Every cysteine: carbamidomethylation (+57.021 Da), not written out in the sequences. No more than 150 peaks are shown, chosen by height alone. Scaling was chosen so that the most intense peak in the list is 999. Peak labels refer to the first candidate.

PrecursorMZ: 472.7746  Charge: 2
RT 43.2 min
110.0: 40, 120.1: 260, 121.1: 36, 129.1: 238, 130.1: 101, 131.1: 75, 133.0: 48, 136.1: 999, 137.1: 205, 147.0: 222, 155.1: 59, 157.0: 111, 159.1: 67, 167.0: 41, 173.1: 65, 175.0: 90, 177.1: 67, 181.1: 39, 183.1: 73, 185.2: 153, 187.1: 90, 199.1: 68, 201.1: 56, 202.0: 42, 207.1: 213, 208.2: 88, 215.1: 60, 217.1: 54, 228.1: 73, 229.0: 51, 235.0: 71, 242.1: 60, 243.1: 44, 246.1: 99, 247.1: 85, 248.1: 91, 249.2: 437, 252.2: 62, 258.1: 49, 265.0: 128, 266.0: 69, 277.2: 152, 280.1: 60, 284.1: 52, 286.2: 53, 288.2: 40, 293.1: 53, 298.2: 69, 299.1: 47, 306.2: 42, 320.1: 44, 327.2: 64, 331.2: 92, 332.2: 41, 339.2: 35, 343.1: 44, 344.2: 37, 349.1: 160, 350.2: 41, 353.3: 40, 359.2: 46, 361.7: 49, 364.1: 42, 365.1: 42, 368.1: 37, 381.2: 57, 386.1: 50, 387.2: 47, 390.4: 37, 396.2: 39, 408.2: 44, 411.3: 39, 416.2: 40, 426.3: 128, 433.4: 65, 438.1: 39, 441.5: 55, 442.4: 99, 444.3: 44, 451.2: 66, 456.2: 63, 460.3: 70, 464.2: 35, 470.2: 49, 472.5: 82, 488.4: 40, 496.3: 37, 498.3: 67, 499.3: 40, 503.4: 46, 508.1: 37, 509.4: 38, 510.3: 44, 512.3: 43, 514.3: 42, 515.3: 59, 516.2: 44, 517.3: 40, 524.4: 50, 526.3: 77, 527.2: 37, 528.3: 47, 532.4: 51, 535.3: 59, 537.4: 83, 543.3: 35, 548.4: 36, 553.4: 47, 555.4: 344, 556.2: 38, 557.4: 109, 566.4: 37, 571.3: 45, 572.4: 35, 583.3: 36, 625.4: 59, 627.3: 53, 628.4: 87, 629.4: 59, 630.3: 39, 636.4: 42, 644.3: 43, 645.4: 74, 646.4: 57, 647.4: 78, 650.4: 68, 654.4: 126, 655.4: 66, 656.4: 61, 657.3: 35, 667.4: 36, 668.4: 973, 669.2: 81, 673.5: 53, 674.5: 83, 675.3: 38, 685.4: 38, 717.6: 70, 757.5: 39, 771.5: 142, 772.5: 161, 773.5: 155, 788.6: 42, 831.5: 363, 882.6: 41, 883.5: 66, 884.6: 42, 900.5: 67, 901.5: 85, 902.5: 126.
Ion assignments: y1+ +R[Label:13C(6)15N(4)] (185.2), y2+ +L (298.2), y3+ +Q (426.3), y4+ +E (555.4), y5+ +L (668.4), y6+ +Y (831.5), b2+ +LY (277.2), b5+ +LEQ (647.4), y5-H2O+ (650.4), a2+ (249.2), Y immonium (136.1), y4+ iso1 (556.2), y5+ iso1 (669.2)
Best candidate: LYLEQLR[Label:13C(6)15N(4)] (confident)
Calculated mass: 943.5366 Da
Mass error: -2.1 ppm
Intensity explained: 30%
Bond coverage: 6 of 6
Species: Homo sapiens
Observed mass: 943.535 Da

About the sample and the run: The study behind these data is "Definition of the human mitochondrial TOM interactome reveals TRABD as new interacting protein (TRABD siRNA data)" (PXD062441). Sample from Homo sapiens. The sample: strain: HEK293 Flp-In T-REx; material: whole cell lysate; medium: SILAC DMEM high glucose with 10% dialyzed FBS; time: 72 h after siRNA transfection; silac mix: TRABD siRNA versus non-targeting siRNA. enzyme=trypsin. The fragmentation method was HCD, and the measurements were made on Orbitrap Ascend. Fragment tolerance: 0.5 m/z.